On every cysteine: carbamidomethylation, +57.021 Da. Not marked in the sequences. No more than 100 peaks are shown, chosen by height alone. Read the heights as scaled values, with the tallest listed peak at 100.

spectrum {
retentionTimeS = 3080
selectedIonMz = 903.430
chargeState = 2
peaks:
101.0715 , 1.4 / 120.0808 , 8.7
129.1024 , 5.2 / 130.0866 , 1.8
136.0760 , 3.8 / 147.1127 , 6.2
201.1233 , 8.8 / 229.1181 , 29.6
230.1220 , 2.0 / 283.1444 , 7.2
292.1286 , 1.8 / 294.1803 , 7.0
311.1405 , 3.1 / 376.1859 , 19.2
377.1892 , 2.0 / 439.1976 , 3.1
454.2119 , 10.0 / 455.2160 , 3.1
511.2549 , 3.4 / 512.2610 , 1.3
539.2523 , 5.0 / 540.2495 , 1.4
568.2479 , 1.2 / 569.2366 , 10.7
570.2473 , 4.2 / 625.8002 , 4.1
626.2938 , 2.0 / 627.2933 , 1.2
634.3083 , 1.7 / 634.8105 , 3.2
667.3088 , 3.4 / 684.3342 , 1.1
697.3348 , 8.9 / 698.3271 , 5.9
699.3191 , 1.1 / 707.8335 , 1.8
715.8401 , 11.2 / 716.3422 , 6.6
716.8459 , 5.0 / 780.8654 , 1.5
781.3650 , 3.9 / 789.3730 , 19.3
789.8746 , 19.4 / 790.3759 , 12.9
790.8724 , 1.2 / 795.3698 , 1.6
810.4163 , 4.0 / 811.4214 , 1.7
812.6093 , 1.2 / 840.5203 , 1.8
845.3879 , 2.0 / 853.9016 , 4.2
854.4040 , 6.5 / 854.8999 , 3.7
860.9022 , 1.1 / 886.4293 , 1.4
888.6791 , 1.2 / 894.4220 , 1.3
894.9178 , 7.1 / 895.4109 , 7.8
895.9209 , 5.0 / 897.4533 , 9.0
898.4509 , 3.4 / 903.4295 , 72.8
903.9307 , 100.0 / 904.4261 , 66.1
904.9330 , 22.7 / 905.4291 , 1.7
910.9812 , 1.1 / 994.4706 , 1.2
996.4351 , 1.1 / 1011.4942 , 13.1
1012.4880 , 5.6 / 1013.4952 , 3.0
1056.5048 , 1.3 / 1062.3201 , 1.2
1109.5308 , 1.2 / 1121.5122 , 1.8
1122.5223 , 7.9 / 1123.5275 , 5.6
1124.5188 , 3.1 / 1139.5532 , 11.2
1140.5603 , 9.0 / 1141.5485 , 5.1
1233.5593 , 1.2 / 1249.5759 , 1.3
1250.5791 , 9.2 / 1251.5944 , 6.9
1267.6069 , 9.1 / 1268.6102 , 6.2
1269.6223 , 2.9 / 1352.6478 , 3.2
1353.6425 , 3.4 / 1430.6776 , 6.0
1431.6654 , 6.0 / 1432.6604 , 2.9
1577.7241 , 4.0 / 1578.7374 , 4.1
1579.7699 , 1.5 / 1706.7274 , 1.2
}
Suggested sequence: VEFYQQNSLKDCFK [0.99]
Calculated monoisotopic mass: 1804.8454 Da
Explained intensity: 88%
Bonds covered: 13 of 13
Source protein: Proto-oncogene vav (VAV1, P15498)
Residues: 742-755
Precursor neutral mass: 1804.845 Da
Order not shown by the fragments: none
Fragment ions:
101.0715 → Imm-Q
120.0808 → Imm-F
129.1024 → y1-H2O
130.0866 → y1-NH3
136.0760 → Imm-Y
147.1127 → y1
201.1233 → a2
229.1181 → b2
230.1220 → b2 M+1
283.1444 → int FY-CO
292.1286 → int YQ
294.1803 → y2
311.1405 → int FY
376.1859 → b3
377.1892 → b3 M+1
439.1976 → int FYQ
454.2119 → y3
455.2160 → y3 M+1
511.2549 → a4
512.2610 → a4 M+1
539.2523 → b4
569.2366 → y4
625.8002 → y10-NH3^2
634.3083 → y10^2
667.3088 → b5
697.3348 → y5
715.8401 → y11^2
716.3422 → y11^2 M+1
716.8459 → y11^2 M+2
780.8654 → y12-NH3^2
789.3730 → y12^2
789.8746 → y12^2 M+1
790.3759 → y12^2 M+2
790.8724 → y12^2 M+3
795.3698 → b6
810.4163 → y6
811.4214 → y6 M+1
845.3879 → y13-NH3^2
853.9016 → y13^2
854.4040 → y13^2 M+1
854.8999 → y13^2 M+2
894.4220 → parent-H2O^2
894.9178 → parent-NH3^2
897.4533 → y7
898.4509 → y7 M+1
903.4295 → parent^2
903.9307 → parent^2 M+1
904.4261 → parent^2 M+2
904.9330 → parent^2 M+3
994.4706 → y8-NH3
996.4351 → b8
1011.4942 → y8
1109.5308 → b9
1122.5223 → y9-NH3
1123.5275 → y9-NH3 M+1
1139.5532 → y9
1140.5603 → y9 M+1
1250.5791 → y10-NH3
1267.6069 → y10
1268.6102 → y10 M+1
1269.6223 → y10 M+2
1352.6478 → b11
1353.6425 → b11 M+1
1430.6776 → y11
1577.7241 → y12
1578.7374 → y12 M+1

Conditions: Species of origin: Homo sapiens. Recorded for this sample: strain: Jurkat; extract: K-GG peptide immunoprecipitation; method: SILAC triple labelling (light/medium/heavy), basic reversed-phase fractionation; fraction: basic reversed-phase fraction 5. Fragmentation: HCD.